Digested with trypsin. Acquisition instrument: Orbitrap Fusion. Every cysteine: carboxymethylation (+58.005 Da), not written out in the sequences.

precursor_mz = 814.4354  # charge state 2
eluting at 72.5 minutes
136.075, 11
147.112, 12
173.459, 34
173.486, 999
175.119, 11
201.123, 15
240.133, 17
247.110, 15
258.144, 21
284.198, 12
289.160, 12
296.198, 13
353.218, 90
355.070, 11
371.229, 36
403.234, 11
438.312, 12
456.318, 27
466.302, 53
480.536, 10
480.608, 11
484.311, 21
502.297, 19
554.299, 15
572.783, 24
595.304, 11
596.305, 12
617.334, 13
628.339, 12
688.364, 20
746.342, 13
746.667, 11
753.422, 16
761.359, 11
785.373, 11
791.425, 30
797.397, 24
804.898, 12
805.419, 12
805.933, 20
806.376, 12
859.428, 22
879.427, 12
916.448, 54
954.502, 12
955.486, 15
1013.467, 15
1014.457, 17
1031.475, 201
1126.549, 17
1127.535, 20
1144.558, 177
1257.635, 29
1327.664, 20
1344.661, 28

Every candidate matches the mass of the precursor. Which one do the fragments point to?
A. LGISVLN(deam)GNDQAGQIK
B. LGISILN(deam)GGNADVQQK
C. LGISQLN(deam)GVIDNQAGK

Answer: B

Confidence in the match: 99%
Fragment assignments: 147.112 is y1, 201.123 is int. IS, 258.144 is y2-NH3, 284.198 is b3, 353.218 is b4-H2O, 371.229 is b4, 403.234 is y3, 456.318 is a5, 466.302 is b5-H2O, 484.311 is b5, 502.297 is y4, 572.783 is y11²⁺, 617.334 is y5, 688.364 is y6, 785.373 is y7-NH3, 805.419 is precursor-H2O²⁺, 805.933 is precursor-NH3²⁺, 859.428 is y8, 916.448 is y9, 1013.467 is y10-H2O, 1014.457 is y10-NH3, 1031.475 is y10, 1126.549 is y11-H2O, 1127.535 is y11-NH3, 1144.558 is y11, 1257.635 is y12, 1327.664 is y13-NH3, 1344.661 is y13